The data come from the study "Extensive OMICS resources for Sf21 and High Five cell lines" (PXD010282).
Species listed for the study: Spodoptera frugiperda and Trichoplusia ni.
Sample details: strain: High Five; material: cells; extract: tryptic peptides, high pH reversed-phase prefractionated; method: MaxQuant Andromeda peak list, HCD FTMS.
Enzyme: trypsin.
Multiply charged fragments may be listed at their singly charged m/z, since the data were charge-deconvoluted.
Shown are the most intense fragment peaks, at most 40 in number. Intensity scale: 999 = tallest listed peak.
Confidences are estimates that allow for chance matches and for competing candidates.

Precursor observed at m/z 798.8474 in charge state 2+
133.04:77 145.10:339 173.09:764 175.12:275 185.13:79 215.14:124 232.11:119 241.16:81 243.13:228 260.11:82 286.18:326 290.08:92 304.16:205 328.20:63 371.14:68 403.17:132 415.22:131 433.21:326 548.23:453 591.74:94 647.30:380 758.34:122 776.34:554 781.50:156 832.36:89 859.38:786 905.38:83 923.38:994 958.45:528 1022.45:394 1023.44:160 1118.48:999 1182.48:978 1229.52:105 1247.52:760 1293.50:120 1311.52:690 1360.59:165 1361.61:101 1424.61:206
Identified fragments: 175.12: y1 +R, 304.16: y2 +E, 433.21: y3 +E, 548.23: y4 +D, 647.30: y5 +V, 776.34: y6 +E, 923.38: y7 +M(ox), 1022.45: y8 +V, 1182.48: y9 +C(cam), 591.74: y9 2+, 1311.52: y10 +E, 1424.61: y11 +L, 173.09: b2 +TA, 286.18: b3 +L, 415.22: b4 +E, 859.38: y7-CH4SO, 905.38: y7-H2O, 958.45: y8-CH4SO, 1118.48: y9-CH4SO, 1247.52: y10-CH4SO, 145.10: a2, 185.13: int. AL, 215.14: int. LE-CO, 232.11: int. C(cam)V-CO, 243.13: int. LE, 260.11: int. C(cam)V, 290.08: int. EC(cam), 403.17: int. LEC(cam), 133.04: imm. C(cam)
Top candidate: TALEC(cam)VM(ox)EVDEER
Assignment confidence: 0.99
Error: -0.3 ppm | Bonds covered: 11 of 12 | Source protein: ATP-binding cassette sub-family F member 2 (LOC113499837, A0A7E5W7J7) | Protein positions: 154-166 | Species: Trichoplusia ni | Precursor neutral mass: 1595.680 Da | Order not fixed by the main ion series: T1-A2